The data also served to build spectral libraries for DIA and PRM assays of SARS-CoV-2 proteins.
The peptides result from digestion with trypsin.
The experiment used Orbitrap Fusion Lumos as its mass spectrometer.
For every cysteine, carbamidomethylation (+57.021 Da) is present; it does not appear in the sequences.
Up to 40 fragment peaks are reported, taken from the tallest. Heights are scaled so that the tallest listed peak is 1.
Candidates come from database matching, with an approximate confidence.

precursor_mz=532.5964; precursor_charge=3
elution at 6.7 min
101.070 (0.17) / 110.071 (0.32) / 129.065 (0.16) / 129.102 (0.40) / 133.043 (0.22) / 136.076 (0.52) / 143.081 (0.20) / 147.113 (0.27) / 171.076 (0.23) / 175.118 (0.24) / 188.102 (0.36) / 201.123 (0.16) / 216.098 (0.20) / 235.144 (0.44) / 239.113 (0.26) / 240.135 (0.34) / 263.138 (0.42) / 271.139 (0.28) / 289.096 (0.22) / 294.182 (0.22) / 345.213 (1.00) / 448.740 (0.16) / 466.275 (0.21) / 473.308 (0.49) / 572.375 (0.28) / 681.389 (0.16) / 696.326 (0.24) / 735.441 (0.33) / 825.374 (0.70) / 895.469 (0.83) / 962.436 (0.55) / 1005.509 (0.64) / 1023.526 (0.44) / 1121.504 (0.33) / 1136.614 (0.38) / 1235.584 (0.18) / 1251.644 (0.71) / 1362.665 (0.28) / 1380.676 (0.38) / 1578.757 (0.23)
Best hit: NTEDLQCYVKPTK
ID confidence: near certain
Modifications: only the fixed ones; Elemental formula: C68H110N18O24S; Calculated mass: 1594.7661 Da; Cleavages seen: 10 of 12; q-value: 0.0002; Order not shown by the fragments: N1-T2, P11-T12
Labelled peaks: Imm-Q = 101.070, y1-H2O = 129.102, Imm-C(cam) = 133.043, Imm-Y = 136.076, y1 = 147.113, a2 = 188.102, b2 = 216.098, int YV-CO = 235.144, int YV = 263.138, int QC = 289.096, y3 = 345.213, y4 = 473.308, y5 = 572.375, y6 = 735.441, y7 = 895.469, y8-H2O = 1005.509, y8 = 1023.526, y9 = 1136.614, y10 = 1251.644, y11-H2O = 1362.665, y11 = 1380.676